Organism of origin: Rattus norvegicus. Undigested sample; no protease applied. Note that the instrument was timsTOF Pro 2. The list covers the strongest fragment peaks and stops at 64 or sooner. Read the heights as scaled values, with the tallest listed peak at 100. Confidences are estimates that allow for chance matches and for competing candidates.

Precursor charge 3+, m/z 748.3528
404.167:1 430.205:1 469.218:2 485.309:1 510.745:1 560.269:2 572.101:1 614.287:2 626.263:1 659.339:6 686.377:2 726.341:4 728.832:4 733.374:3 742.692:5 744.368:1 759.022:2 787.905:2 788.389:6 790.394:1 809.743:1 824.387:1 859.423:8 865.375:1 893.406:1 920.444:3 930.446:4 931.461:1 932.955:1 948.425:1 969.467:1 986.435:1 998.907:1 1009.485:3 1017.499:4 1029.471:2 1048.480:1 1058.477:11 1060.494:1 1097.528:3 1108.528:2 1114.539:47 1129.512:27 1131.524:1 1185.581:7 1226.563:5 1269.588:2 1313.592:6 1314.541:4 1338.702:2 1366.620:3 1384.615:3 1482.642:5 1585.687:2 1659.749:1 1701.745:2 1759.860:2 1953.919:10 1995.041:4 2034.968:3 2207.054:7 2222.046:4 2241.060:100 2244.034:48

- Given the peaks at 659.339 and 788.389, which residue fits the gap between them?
  gap=129.050; residue=glutamate (E); residue mass=129.043

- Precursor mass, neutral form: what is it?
  2242.037 Da [(m/z − 1.00728) × 3].

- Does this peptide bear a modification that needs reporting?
  Yep: oxidation on M6.

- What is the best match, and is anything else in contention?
  1) GKPEPM[Oxidation]SSVEAPSAAEVRNPSS (secure, 99%)

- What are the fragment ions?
  y11 = 1114.539, b11 = 1129.512, b10 = 1058.477, b19 = 1953.919, y8 = 859.423, y12 = 1185.581, y6 = 659.339, b13 = 1313.592, y7 = 788.389, parent-NH3^3 = 742.692, b12 = 1226.563, y9 = 930.446, y10 = 1017.499, b14-H2O = 1366.620, b18^2 = 920.444, b14 = 1384.615, y11-NH3 = 1097.528, y20^2 = 1029.471, y5 = 560.269, y4 = 404.167, b21-H2O^2 = 1060.494, y9+i = 931.461, y8^2 = 430.205

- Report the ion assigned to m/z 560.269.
  m/z 560.269 = y5; the last 5 residues (RNPSS), charge 1+.

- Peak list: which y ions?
  y4, y5, y6, y7, y8, y9, y10, y11, y12 and y20.

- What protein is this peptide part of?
  G protein-regulated inducer of neurite outgrowth 1 (Gprin1, A0A8I6AJM0), residues 75 to 96.